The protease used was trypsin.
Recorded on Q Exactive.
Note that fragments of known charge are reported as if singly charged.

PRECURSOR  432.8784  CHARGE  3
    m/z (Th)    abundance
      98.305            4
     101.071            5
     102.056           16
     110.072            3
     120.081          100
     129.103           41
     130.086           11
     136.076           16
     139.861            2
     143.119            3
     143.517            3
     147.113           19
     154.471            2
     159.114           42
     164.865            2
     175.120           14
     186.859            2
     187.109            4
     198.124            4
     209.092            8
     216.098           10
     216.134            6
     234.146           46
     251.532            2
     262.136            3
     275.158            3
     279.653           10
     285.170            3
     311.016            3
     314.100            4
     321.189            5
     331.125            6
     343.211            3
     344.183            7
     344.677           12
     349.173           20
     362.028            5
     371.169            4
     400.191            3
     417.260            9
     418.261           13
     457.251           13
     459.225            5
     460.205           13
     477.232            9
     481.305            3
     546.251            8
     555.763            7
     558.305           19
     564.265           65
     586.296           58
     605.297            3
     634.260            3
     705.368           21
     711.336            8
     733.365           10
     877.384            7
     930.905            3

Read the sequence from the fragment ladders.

Precursor m/z 432.8784 at 3+ works out to 1295.613 Da neutral mass.

y series, reading in from the C-terminus, initial value water plus a proton (19.018):
y1 147.113: +128.095 = K
y2 234.146: +87.033 = S
y3 349.173: +115.027 = D
y4 477.232: +128.059 = Q
y5 564.265: +87.033 = S
y6 711.336: +147.071 = F
Intact peptide (MH+) less the final y ion: 585.28 = a stretch that the mass alone does not identify

Reading from the N-terminal end, the b series starts at a proton (1.007):
b2 187.109: +186.102 = a gap consistent with S + V
b3 343.211: +156.102 = R
b4 457.251: +114.040 = N
b5 586.296: +129.045 = E
b6 733.365: +147.069 = F

Putting the steps together: [186.102]RNEFSQDSK. This is not a full sequence.

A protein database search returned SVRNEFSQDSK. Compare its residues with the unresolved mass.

186.102 Da is SV, whose residues add up to 186.100.
Whole peptide: calculated 1295.611 Da, measured 1295.613.

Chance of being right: 99%
Fragment annotation: 101.07: Q immonium, 102.06: E immonium, 120.08: F immonium, 129.10: y(1)-18, 130.09: y(1)-17, 147.11: y(1), 159.11: a(2), 187.11: b(2), 216.10: internal SQ, 216.13: y(2)-18, 234.15: y(2), 331.13: internal SQD, 343.21: b(3), 349.17: y(3), 457.25: b(4), 459.23: y(4)-18, 460.21: y(4)-17, 477.23: y(4), 546.25: y(5)-18, 555.76: y(9)^2+, 558.31: a(5), 564.27: y(5), 586.30: b(5), 605.30: y(10)^2+, 705.37: a(6), 711.34: y(6), 733.37: b(6)